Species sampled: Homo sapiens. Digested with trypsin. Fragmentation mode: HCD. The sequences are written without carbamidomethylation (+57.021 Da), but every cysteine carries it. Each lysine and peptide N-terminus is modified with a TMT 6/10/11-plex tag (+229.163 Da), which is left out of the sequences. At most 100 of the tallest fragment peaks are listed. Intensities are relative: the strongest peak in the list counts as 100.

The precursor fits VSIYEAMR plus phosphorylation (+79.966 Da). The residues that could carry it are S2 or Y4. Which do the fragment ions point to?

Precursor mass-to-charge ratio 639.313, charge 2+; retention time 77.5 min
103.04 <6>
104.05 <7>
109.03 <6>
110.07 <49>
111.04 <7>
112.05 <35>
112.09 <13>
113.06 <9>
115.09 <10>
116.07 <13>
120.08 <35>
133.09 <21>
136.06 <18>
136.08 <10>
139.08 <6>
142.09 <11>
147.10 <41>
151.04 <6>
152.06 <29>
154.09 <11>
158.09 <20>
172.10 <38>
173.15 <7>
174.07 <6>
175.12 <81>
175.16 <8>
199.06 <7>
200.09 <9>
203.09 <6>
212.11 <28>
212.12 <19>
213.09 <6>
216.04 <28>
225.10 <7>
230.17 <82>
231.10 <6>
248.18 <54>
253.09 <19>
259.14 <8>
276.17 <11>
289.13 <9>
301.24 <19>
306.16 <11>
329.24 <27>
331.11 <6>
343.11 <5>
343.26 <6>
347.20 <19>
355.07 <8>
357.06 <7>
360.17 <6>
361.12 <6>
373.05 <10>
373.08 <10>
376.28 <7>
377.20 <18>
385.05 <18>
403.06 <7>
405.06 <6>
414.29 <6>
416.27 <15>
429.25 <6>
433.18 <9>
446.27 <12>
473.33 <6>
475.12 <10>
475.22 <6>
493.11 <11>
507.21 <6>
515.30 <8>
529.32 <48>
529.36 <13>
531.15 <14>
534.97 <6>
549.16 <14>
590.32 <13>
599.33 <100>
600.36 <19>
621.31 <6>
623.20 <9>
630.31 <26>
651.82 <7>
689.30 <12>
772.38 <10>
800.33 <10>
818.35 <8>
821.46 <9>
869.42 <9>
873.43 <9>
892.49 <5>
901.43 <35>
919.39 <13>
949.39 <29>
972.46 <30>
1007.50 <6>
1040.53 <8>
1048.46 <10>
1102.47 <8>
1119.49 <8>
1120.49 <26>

A modification at Y4 accounts for b2 at 416.27 and b3 at 529.36, whereas one at S2 does not. The modified residue is Y4: VSIY(ph)EAMR.

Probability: 0.99
Ions assigned: 104.05 immonium M, 112.09 immonium R-NH3, 136.08 immonium Y, 158.09 y1-NH3, 175.12 y1, 216.04 immonium Y(ph), 230.17 cleaved tag, 289.13 y2-NH3, 301.24 a1, 306.16 y2, 329.24 b1, 360.17 y3-NH3, 377.20 y3, 416.27 b2, 529.36 b3, 590.32 parent-H3PO4^2, 630.31 parent-H2O^2, 772.38 b4, 873.43 a5, 901.43 b5, 949.39 y7, 972.46 b6